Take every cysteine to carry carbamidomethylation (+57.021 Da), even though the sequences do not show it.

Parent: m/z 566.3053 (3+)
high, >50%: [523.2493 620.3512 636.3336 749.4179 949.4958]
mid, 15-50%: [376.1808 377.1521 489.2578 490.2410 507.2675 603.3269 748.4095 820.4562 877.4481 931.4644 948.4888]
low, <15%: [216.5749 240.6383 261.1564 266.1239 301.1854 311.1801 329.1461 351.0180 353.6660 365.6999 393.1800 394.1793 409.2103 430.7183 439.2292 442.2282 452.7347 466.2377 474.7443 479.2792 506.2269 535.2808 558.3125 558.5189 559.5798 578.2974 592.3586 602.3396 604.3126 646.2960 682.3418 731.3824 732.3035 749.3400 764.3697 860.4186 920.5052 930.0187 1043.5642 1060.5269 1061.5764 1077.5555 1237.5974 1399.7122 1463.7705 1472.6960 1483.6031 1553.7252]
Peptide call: QHQLIQEALIFDNK
Match confidence: 99%
Runners-up: none
PTMs: none; Calculated monoisotopic mass: 1695.8944 Da; Precursor mass error: -0.2 ppm; Intensity explained: 83%; Peptide ends: one end was not made by the enzyme; Order not shown by the fragments: Q1-H2, N13-K14
Ions assigned:
261.16	y2
376.18	y3
523.25	y4
636.33	y5
749.42	y6
820.46	y7
949.50	y8
1077.56	y9
266.12	b2
394.18	b3
507.27	b4
620.35	b5
748.41	b6
877.45	b7
439.23	b7 2+
948.49	b8
474.74	b8 2+
1061.58	b9
506.23	y4-NH3
1060.53	y9-NH3
377.15	b3-NH3
489.26	b4-H2O
490.24	b4-NH3
602.34	b5-H2O
603.33	b5-NH3
731.38	b6-NH3
365.70	b6-H2O 2+
860.42	b7-NH3
430.72	b7-NH3 2+
931.46	b8-NH3
466.24	b8-NH3 2+
1043.56	b9-H2O
592.36	a5
329.15	int(QEA)
442.23	int(IQEA)

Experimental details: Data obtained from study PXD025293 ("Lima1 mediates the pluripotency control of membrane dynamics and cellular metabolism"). The specimen is from Mus musculus. Conditions of this sample: treatment: proximity-dependent biotinylation of Lima1 interactors; extract: anti-biotin antibody enrichment of biotinylated peptides. The digesting enzyme was trypsin. The spectra were recorded on timsTOF Pro. Fragment m/z values are singly charged equivalents where a charge could be assigned, and as recorded otherwise.